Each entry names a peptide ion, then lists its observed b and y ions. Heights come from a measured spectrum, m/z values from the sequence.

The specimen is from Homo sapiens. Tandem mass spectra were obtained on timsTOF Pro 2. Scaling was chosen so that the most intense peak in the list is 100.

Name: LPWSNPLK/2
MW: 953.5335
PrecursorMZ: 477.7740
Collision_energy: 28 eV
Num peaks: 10
357.250 54 y3
397.223 31 b3
471.293 21 y4
484.255 9 b4
558.325 100 y5
598.298 47 b5
695.351 39 b6
744.404 80 y6
808.435 10 b7
841.457 49 y7

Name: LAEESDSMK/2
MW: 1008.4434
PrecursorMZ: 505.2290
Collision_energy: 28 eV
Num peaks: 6
278.153 41 y2
480.212 29 y4
567.244 100 y5
696.287 60 y6
825.329 56 y7
896.367 26 y8

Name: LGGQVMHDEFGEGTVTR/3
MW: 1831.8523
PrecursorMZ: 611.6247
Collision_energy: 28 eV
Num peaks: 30
276.167 15 y2
356.193 15 b4
375.235 28 y3
419.697 29 b8++
433.722 25 y8++
455.261 5 b5
476.283 16 y4
484.219 52 b9++
533.304 19 y5
555.757 19 y10++
557.753 49 b10++
586.264 22 b11++
586.302 4 b6
624.286 11 y11++
650.785 21 b12++
662.347 11 y6
679.296 14 b13++
689.806 39 y12++
719.368 44 y7
729.820 22 b14++
739.341 25 y13++
779.354 15 b15++
803.370 20 y14++
831.881 27 y15++
860.391 100 y16++
866.437 4 y8
967.430 19 b9
995.479 4 y9
1110.506 26 y10
1114.499 6 b10

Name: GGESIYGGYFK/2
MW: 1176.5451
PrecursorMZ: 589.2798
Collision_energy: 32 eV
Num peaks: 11
244.093 29 b3
294.181 33 y2
331.125 50 b4
444.209 31 b5
457.245 28 y3
514.266 30 y4
571.287 100 y5
734.351 67 y6
847.435 68 y7
934.467 52 y8
1063.510 30 y9

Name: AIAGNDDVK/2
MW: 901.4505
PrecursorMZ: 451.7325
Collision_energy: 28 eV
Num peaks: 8
246.181 11 y2
361.208 26 y3
476.235 35 y4
590.278 19 y5
647.299 54 y6
657.284 21 b7
718.337 100 y7
831.421 30 y8

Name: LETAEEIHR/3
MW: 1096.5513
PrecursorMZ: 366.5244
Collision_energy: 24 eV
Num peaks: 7
312.178 38 y2
377.696 100 y6++
425.262 74 y3
554.305 44 y4
683.347 62 y5
754.384 93 y6
855.432 57 y7